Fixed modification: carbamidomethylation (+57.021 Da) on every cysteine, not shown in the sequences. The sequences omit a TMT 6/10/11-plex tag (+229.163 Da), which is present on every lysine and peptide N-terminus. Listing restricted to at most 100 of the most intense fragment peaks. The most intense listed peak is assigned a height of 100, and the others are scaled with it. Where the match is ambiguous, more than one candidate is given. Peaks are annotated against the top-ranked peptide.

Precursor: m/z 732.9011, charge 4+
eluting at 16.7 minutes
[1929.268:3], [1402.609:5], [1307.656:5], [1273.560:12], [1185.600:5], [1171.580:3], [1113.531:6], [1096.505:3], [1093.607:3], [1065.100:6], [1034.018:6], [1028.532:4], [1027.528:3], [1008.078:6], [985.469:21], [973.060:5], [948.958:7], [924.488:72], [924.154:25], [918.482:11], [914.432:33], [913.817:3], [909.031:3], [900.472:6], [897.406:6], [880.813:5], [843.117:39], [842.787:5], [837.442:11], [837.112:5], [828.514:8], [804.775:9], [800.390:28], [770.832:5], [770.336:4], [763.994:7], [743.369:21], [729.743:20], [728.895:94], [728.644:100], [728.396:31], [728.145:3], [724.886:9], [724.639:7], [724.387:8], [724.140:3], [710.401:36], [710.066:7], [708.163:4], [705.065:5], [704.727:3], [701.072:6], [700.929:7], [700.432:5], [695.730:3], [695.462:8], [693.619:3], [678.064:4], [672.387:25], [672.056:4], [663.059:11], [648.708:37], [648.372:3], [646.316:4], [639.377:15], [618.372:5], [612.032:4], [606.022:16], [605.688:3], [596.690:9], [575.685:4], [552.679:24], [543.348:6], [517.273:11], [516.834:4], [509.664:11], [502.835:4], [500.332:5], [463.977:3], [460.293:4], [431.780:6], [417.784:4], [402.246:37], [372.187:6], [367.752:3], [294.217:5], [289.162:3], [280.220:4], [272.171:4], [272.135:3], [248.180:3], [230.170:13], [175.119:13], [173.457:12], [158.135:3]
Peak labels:
175.119  y1
289.162  y2
402.246  y3
517.273  y4
646.316  y5
743.369  y6
372.187  y6^2
800.390  y7
914.432  y8
985.469  y9
1113.531  y10
1273.560  y11
1402.609  y12
770.336  y13^2
948.958  y14^2
1034.018  y16^2
1171.580  y18^2
294.217  b1^2
367.752  b2^2
431.780  b3^2
460.293  b4^2
516.834  b5^2
695.462  b6^2
463.977  b6^3
763.994  b7^2
509.664  b7^3
828.514  b8^2
552.679  b8^3
606.022  b9^3
648.708  b10^3
1008.078  b11^2
672.387  b11^3
1065.100  b12^2
710.401  b12^3
1093.607  b13^2
804.775  b15^3
843.117  b16^3
880.813  b17^3
272.135  y2-NH3
897.406  y8-NH3
1096.505  y10-NH3
728.396  parent-H2O^4
728.644  parent-NH3^4
230.170  whole tag
728.895  parent-NH3^4 M+1
770.832  y13^2 M+1
Likeliest peptide: KFQGIKHECQANGPEDLNR
Estimated confidence: 99%
Modified residues: only the fixed ones
Formula: C118[13C]12H209N34[15N]3O37S
Error: +3.7 ppm
Matched intensity: 67%
Protein: Destrin (DSTN, P60981)
Residues: 127-145
Residues whose order the peaks leave open: none

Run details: Species: Homo sapiens. Sample conditions: material: sperm from semen; clinical group: normal. Proteins were proteolysed with trypsin. Spectra were recorded on Orbitrap Fusion using HCD fragmentation.